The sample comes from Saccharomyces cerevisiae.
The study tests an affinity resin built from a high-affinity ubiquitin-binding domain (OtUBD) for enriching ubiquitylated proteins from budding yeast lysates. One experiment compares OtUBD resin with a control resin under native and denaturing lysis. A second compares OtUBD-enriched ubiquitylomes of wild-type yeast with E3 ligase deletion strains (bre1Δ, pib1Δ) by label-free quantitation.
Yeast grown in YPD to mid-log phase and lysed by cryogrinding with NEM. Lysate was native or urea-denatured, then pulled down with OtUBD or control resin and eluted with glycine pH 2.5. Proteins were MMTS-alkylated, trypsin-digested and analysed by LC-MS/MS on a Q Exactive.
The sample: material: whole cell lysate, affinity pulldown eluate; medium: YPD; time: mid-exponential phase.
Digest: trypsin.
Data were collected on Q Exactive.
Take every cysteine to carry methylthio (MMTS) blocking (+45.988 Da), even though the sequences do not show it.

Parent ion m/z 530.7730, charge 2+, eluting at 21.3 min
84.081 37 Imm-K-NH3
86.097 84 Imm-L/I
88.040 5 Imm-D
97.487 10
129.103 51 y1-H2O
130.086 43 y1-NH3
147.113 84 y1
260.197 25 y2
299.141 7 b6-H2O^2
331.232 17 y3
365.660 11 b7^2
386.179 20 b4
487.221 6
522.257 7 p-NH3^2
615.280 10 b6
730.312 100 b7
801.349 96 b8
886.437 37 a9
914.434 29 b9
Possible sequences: {"RGGDTQDAIK": 0.99}
PTMs: none
Elemental formula: C42H73N15O17
Precursor mass error: +0.5 ppm
Matched intensity: 98%
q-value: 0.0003
Taxon: Saccharomyces cerevisiae
Observed mass: 1059.531 Da
Order taken from the database: R1-D4, T5-Q6